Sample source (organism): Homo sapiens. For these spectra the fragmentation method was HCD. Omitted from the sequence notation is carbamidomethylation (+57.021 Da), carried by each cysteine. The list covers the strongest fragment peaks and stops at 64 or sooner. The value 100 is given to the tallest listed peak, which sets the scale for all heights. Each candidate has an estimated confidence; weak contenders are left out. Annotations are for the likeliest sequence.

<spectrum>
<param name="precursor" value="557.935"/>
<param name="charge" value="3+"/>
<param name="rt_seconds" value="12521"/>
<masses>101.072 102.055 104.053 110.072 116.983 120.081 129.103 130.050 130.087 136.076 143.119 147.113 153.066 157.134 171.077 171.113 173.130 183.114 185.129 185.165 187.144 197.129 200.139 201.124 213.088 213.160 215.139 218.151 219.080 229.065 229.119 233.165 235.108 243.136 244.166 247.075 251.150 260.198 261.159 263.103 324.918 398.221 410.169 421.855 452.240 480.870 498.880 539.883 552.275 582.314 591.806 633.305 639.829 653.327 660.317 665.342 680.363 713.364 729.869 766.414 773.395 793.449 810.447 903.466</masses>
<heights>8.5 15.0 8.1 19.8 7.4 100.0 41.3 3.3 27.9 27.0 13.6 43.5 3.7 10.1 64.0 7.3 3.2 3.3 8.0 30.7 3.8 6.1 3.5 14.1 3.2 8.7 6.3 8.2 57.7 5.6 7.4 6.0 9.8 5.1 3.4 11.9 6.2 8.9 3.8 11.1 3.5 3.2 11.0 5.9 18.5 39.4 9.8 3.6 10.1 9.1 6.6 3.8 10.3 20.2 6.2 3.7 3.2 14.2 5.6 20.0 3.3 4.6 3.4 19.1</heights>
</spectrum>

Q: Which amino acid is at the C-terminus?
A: Lysine [K].

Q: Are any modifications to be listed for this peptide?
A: Modifications to report: none.

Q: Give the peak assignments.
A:
104.053,imm(M)
110.072,imm(H)
120.081,imm(F)
129.103,y1-H2O
130.087,y1-NH3
136.076,imm(Y)
147.113,y1
187.144,internal-LT-CO
197.129,internal-LT-H2O
200.139,y2-H2O
201.124,y2-NH3
215.139,internal-LT
218.151,y2
219.080,a2
229.065,b2-H2O
233.165,internal-FL-CO
235.108,internal-YA
247.075,b2
251.150,internal-LH
261.159,internal-FL
263.103,internal-FD
398.221,internal-FLH
410.169,internal-FDF
452.240,y9++
552.275,y6
582.314,y11++
639.829,y12++
653.327,y7
713.364,y13++
766.414,y8
903.466,y9

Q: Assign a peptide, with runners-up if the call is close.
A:
#1 DMFDFLHLTGGGYAK: 99%

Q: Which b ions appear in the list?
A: b2.

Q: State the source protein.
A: Platelet-activating factor acetylhydrolase IB subunit alpha2 (PAFAH1B2, P68402), residues 190 to 204.

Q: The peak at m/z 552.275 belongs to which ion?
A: m/z 552.275, ion y6, the last 6 residues (GGGYAK), charge 1+.